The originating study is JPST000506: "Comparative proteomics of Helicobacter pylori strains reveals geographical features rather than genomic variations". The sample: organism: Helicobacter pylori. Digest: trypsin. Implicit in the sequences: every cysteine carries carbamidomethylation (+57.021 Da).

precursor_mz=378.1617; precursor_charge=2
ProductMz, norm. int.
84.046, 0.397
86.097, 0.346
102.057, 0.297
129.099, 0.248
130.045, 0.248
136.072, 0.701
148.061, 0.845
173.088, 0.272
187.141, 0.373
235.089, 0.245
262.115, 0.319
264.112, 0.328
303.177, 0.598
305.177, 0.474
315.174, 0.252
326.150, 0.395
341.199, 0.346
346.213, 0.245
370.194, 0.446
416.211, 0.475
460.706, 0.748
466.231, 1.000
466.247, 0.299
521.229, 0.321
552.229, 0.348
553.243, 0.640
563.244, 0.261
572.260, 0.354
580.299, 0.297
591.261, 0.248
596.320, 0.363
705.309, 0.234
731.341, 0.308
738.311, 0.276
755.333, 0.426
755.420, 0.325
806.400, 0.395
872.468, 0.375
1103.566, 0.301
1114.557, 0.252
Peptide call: TAFNSSE
P(correct): 85%
Alternatives: anything else, probability 15%
Formula: C31H46N8O14
Calculated monoisotopic mass: 754.3133 Da
Mass error: -6.0 ppm
Intensity explained: 12%
Bonds covered: 2 of 6
Protein: Chromosomal replication initiator protein DnaA (dnaA, O26057)
Stretches of unproven order: T1-S5
Ions assigned: imm(E-18) (84.046), y1 (148.061), y2 (235.089), b5 (521.229)